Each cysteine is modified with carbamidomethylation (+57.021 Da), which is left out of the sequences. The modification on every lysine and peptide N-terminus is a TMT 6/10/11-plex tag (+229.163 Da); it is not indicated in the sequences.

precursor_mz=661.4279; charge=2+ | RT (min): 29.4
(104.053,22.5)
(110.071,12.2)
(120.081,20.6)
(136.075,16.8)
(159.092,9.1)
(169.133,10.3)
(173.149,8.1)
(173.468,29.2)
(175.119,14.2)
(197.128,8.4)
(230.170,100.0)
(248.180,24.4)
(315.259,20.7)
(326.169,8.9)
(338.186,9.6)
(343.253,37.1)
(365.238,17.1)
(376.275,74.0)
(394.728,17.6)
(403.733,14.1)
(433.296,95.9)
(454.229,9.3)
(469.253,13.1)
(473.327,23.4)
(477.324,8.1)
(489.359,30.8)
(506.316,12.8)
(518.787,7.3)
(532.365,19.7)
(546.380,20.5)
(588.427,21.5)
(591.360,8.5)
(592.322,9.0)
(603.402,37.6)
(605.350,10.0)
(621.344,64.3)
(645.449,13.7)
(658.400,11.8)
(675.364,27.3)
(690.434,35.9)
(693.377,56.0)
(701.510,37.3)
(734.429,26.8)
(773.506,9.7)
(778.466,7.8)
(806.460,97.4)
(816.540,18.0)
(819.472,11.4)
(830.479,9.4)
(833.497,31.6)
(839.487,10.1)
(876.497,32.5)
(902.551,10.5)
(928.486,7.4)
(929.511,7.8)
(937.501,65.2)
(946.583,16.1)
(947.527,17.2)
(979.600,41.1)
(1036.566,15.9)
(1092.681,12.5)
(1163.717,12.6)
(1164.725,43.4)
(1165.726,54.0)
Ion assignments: Imm-Y at 136.075; whole tag at 230.170; a1 at 315.259; b1 at 343.253; y1 at 376.275; y2 at 489.359; b2 at 506.316; y3 at 588.427; b3 at 621.344; y4 at 701.510; b4 at 734.429; y5 at 816.540; b5 at 833.497; b6 at 946.583; y6 at 979.600
Best candidate: LYDIVIK
Estimated probability: 0.99
Next best: -
Formula: C58[13C]8H110N10[15N]2O15
Error: -0.8 ppm
Matched intensity: 34%
Bond coverage: 6 of 6
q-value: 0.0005
Protein match: Uncharacterized protein (CTHT_0000880, G0RYX1)
Position in protein: 788-794
Taxon: Chaetomium thermophilum
Neutral mass: 1320.841 Da
Order not shown by the fragments: none

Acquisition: The sample is from Thermochaetoides thermophila. Recorded for this sample: strain: CGMCC 3.17990; material: mycelium; medium: CCM medium; time: 3 days growth; temperature: 30, 50 and 55 °C mixed in one TMT set; fraction: 16. Proteins were proteolysed with trypsin. Instrument: Q Exactive Plus, HCD.